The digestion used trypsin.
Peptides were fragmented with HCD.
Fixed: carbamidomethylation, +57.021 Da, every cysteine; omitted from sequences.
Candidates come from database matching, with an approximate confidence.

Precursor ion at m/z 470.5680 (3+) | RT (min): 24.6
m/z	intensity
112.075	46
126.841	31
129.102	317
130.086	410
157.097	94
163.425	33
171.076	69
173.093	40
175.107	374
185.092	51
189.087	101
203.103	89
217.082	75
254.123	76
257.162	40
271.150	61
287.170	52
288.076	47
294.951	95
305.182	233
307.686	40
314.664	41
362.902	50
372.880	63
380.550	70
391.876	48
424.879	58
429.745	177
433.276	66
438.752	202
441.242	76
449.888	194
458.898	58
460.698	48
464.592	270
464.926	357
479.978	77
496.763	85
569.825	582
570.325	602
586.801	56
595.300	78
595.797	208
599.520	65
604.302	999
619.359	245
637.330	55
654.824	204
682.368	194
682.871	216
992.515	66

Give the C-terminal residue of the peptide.
Lysine (K).

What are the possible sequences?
{"TTSEDEKWKTGK": "high"}

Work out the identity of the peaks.
* 129.102 = y1-H2O
* 130.086 = y1-NH3
* 171.076 = internal TS-H2O
* 175.107 = a2
* 185.092 = b2-H2O
* 189.087 = internal TS
* 203.103 = b2
* 217.082 = internal SE
* 287.170 = y3-H2O
* 305.182 = y3
* 429.745 = y7-H2O++
* 433.276 = y4
* 438.752 = y7++
* 595.300 = y10-H2O++
* 604.302 = y10++
* 619.359 = y5
* 654.824 = y11++

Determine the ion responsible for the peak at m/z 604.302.
The peak at m/z 604.302 is assigned to y10++, which represents the last 10 residues (SEDEKWKTGK), charge 2+.

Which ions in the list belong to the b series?
b2.

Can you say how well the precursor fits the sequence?
The calculated m/z is 470.5684, so the error is -0.9 ppm.